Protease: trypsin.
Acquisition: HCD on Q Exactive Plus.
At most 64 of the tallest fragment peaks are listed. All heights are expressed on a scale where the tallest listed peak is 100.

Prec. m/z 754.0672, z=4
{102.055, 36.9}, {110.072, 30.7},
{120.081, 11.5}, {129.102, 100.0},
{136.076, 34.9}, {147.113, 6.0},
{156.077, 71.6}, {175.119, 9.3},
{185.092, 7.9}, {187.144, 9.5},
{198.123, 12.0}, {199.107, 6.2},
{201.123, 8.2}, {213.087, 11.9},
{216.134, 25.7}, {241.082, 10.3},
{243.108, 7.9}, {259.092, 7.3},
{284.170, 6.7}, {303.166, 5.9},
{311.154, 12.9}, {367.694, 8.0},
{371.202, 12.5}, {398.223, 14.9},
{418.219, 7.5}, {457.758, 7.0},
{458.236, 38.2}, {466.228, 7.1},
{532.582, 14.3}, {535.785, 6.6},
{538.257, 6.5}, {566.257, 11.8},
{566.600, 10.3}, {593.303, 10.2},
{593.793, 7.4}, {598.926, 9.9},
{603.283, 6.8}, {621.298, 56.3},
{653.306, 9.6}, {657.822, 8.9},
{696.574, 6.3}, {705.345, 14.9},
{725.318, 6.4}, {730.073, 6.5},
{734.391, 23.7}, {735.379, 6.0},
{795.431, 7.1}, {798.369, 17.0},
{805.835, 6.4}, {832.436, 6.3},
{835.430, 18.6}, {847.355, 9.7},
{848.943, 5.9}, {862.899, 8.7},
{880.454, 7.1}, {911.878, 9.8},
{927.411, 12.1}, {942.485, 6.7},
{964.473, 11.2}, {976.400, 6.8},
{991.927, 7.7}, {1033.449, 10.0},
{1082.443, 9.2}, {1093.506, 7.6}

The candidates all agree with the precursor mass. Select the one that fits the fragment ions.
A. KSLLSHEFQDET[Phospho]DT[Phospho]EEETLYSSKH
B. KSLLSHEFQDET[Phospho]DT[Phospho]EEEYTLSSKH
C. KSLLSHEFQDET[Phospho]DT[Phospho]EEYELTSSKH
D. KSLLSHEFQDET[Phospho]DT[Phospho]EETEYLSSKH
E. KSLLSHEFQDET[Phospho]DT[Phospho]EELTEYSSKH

Option A. b and y ion matches: 19 for A, 15 for B, 13 for C, 15 for D and 15 for E.

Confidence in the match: secure, 99%
Ions assigned: y1 at 156.08, y2 at 284.17, y3 at 371.20, y4 at 458.24, y5 at 621.30, y5^2 at 311.15, y6 at 734.39, y6^2 at 367.69, y7 at 835.43, y7^2 at 418.22, y8 at 964.47, y9 at 1093.51, b2 at 216.13, b7 at 795.43, b7^2 at 398.22, b9^2 at 535.79, b10^2 at 593.30, b11^2 at 657.82, b13^2 at 805.84, y5-18 at 603.28, y9-18^2 at 538.26, y11-98^2 at 653.31, b2-18 at 198.12, b2-17 at 199.11, b14-98^2 at 847.36, b15-98^2 at 911.88, b16-98^2 at 976.40, SL internal at 201.12, EE-18 internal at 241.08, EE internal at 259.09, SSK internal at 303.17, YSSK internal at 466.23, imm. E at 102.06, imm. H at 110.07, imm. F at 120.08, imm. Y at 136.08